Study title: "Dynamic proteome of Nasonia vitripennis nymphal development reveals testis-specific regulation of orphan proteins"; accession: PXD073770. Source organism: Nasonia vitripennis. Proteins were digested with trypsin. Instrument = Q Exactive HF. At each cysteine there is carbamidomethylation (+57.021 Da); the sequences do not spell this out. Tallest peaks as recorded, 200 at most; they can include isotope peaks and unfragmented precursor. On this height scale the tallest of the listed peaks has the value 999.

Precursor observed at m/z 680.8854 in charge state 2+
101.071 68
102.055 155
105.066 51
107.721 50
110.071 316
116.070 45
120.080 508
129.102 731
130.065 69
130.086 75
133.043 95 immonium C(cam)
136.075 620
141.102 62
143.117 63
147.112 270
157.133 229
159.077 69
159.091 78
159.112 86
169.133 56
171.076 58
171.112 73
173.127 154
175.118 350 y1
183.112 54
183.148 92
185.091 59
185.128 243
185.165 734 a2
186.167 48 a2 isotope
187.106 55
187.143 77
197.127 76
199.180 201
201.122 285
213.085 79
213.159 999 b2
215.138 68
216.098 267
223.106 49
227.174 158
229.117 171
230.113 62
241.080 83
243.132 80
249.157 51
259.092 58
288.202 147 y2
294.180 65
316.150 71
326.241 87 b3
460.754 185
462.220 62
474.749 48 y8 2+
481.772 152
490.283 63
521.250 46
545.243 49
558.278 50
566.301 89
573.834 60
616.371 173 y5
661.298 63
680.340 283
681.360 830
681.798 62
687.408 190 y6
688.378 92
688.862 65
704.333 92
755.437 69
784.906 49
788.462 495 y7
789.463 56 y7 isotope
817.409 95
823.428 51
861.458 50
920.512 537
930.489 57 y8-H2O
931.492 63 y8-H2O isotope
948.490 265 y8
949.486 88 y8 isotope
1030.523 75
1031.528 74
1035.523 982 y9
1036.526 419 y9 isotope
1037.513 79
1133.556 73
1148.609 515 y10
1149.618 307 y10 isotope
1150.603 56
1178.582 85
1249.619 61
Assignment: VLLSCTATNILR (confidence 99%)
Calculated monoisotopic mass: 1359.7544 Da
Precursor error: +1.3 ppm
Share of listed intensity explained: 38%
Bond coverage: 8 of 11
Protein match: Krueppel homolog 2 (100114265, A0A7M7G176)
Position in protein: 65-76